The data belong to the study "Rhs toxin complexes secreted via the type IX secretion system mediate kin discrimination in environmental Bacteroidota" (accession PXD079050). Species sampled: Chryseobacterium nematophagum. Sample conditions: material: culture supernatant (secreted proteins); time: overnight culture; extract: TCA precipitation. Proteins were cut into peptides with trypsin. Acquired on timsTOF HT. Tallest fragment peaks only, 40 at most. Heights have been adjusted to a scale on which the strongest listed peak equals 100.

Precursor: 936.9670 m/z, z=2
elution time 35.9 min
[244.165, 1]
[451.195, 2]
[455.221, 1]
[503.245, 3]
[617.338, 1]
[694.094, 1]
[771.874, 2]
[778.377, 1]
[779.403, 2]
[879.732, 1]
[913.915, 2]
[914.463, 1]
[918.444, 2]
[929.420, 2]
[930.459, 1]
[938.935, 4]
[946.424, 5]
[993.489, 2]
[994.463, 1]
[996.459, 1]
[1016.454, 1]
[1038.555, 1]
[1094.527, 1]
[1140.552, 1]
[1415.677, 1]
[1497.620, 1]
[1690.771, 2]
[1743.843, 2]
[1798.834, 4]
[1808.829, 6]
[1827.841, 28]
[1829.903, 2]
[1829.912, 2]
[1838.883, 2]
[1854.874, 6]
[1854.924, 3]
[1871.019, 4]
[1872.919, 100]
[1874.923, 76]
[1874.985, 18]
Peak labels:
244.165: y(2) +PK
503.245: y(5) +N[Deamidated]GS
779.403: y(7) +YI
993.489: y(9) +DV
1140.552: y(10) +F
1094.527: b(9)
771.874: b(13)^2
1872.919: precursor
Plausible peptides:
* KYVNNNFDVYIN[Deamidated]GSPK (confidence 65%)
Neutral mass: 1871.919 Da